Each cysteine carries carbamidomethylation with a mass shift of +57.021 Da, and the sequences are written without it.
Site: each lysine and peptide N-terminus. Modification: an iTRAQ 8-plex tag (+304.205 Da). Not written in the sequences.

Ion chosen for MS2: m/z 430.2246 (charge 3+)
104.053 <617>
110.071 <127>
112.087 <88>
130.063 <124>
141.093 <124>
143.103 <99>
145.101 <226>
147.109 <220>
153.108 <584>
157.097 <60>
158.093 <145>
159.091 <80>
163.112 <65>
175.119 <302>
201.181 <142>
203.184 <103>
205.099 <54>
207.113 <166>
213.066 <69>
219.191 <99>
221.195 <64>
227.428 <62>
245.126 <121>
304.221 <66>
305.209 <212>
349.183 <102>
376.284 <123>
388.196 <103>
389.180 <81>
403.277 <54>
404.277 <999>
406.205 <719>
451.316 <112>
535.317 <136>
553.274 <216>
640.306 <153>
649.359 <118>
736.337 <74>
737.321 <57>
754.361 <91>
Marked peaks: 104.05 imm(M), 112.09 imm(R-NH3), 158.09 y1-NH3, 175.12 y1, 205.10 int(FG), 245.13 y2-NH3, 349.18 y3, 376.28 a1, 388.20 y4-H2O, 389.18 y4-NH3, 406.21 y4, 535.32 b2, 553.27 y5, 640.31 y6, 649.36 b3, 736.34 y7-H2O, 737.32 y7-NH3
Proposed peptide: VMNSFGSSR
Confidence: high, 99%
Competing matches: none
Calculated mass: 1287.6548 Da
Share of listed intensity explained: 45%
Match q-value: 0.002
Measured neutral mass: 1287.652 Da
Residues the ladder does not order: V1-M2

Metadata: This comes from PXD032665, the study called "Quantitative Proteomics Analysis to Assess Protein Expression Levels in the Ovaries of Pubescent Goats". Sample source (organism): Capra hircus. Sample details: strain: Anhui white goat; material: ovary; itraq mix: prepubertal and pubertal ovaries. Digestion enzyme: trypsin. MS/MS acquired on Q Exactive HF.